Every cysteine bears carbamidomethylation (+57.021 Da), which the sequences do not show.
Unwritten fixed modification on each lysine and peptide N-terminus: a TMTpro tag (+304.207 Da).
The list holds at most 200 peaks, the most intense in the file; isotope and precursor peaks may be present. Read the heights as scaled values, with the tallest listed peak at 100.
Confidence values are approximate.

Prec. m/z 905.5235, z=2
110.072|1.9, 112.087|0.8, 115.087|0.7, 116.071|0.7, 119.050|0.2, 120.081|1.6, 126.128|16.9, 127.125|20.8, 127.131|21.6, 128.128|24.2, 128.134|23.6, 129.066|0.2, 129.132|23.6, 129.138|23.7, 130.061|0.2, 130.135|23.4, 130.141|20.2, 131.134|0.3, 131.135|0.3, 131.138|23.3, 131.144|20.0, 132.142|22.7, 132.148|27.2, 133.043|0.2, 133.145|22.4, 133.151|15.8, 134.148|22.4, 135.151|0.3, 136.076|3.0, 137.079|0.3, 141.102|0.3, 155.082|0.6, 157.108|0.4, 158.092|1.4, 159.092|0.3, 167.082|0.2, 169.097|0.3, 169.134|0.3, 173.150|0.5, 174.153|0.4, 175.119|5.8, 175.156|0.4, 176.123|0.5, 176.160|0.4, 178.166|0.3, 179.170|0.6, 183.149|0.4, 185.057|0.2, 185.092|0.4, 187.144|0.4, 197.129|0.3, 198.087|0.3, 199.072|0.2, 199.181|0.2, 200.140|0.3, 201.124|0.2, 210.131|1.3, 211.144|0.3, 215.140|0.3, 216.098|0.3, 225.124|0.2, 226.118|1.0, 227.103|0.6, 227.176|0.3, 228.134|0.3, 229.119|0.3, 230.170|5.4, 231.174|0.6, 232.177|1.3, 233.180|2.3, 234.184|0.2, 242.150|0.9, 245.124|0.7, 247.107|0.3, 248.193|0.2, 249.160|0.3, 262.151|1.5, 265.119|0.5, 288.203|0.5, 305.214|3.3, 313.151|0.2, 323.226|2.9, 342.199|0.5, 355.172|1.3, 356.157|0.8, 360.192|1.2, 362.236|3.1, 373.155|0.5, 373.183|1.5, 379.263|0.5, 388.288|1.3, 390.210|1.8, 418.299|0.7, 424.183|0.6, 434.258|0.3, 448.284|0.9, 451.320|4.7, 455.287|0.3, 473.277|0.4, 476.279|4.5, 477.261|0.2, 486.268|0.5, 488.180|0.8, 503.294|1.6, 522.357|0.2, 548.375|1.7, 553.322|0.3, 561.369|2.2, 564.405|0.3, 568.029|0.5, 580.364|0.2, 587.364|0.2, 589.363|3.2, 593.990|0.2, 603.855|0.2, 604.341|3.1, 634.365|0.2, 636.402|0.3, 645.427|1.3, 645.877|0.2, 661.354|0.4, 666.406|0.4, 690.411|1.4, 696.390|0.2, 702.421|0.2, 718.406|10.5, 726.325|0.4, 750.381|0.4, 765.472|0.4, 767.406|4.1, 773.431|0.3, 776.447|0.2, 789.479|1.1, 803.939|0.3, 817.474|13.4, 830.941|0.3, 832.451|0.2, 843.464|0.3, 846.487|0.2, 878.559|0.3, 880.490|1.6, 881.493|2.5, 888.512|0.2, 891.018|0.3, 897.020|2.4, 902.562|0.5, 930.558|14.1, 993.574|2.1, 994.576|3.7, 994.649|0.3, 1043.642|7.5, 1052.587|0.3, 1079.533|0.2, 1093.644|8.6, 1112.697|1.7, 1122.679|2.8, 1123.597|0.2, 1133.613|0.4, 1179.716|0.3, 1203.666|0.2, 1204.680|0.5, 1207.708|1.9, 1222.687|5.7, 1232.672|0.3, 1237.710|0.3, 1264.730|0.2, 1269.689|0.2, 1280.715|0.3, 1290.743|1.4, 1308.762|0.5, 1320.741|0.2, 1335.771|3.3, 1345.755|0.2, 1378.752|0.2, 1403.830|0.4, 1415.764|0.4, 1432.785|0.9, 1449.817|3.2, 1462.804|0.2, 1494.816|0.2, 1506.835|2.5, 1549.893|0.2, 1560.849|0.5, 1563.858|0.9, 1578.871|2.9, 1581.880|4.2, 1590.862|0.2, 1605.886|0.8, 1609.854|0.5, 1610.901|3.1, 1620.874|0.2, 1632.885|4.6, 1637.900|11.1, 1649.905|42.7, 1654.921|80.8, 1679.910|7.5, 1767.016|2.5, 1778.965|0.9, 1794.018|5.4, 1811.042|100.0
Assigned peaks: y1 +R 175.12 | y2 +S 262.15 | y3 +Q 390.21 | y4 +I 503.29 | y5 +T 604.34 | y6 +Y 767.41 | y7 +L 880.49 | y8 +L 993.57 | b1 +G 362.24 | b2 +N 476.28 | b3 +L 589.36 | b4 +E 718.41 | b5 +V 817.47 | b6 +L 930.56 | b7 +L 1043.64 | y1-H2O 157.11 | y1-NH3 158.09 | y2-NH3 245.12 | y3-NH3 373.18 | y4-NH3 486.27 | y6-NH3 750.38 | y10-H2O 1203.67 | a2 448.28 | a3 561.37 | a4 690.41 | a5 789.48 | a6 902.56 | int(LEVL) 455.29 | immonium R-NH3 112.09 | immonium Y 136.08 | tag ion 305.21 | reporter ion 126.13 | reporter ion 127.13 | reporter ion 127.13 | reporter ion 128.13 | reporter ion 128.13 | reporter ion 129.13 | reporter ion 129.14 | reporter ion 130.14 | reporter ion 130.14 | reporter ion 131.13 | reporter ion 131.14 | reporter ion 131.14 | reporter ion 131.14 | reporter ion 132.14 | reporter ion 132.15 | reporter ion 133.15 | reporter ion 133.15 | reporter ion 134.15 | reporter ion 135.15 | immonium Y iso1 137.08 | y1 iso1 176.12
Candidates, best first:
#1 GNLEVLLYTIQSR	very high
Elemental formula: C75[13C]7H137N19[15N]2O24
Precursor mass error: +0.2 ppm
Explained intensity: 55%
Backbone bonds with an ion: 12 of 12
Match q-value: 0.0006
Measured neutral mass: 1809.032 Da
Order not fixed by the main ion series: none

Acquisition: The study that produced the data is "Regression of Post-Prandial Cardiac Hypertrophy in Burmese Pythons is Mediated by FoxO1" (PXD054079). Source organism: Python bivittatus. Experimental condition: material: heart ventricle tissue; mixed: pooled feeding timepoints (TMT multiplex). Digest: trypsin. The data come from Q Exactive HF-X. The software merged each recognised isotope cluster into one peak at charge 1.